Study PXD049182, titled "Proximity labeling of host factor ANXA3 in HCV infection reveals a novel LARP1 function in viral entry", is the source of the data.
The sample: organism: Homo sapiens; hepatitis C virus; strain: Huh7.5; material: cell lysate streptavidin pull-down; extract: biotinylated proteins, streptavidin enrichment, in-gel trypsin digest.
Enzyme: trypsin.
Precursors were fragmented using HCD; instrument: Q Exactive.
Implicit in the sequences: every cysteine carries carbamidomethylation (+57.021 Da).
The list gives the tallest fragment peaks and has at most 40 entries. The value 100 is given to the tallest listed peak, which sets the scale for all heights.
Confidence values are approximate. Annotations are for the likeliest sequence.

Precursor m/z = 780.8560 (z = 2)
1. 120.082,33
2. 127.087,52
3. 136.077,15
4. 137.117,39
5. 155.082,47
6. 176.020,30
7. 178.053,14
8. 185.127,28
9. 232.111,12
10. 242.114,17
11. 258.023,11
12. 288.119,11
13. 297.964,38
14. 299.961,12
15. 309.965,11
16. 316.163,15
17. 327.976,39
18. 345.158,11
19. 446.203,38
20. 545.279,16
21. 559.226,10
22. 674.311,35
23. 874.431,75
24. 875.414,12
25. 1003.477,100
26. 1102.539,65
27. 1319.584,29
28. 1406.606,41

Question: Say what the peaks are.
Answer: y1 +R[Label:13C(6)15N(4)] at 185.127 | y2 +C at 345.158 | y3 +T at 446.203 | y4 +V at 545.279 | y5 +E at 674.311 | y7 +SL at 874.431 | y8 +E at 1003.477 | y9 +V at 1102.539 | y11 +GC at 1319.584 | y12 +S at 1406.606 | b2 +GP at 155.082 | b3 +S at 242.114 | a2 at 127.087

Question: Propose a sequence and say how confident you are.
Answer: GPSGCVESLEVTCR[Label:13C(6)15N(4)]
How sure: 0.99
Next best: n/a

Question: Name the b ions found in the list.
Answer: b2 and b3.

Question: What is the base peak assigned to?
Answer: For m/z 1003.477, the assignment is y8: the last 8 residues (ESLEVTCR), charge 1+.

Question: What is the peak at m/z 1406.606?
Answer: Assignment for m/z 1406.606: y12, i.e. the last 12 residues (SGCVESLEVTCR), charge 1+.

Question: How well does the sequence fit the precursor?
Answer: The theoretical value, m/z 780.8546, yields a relative error of +1.7 ppm.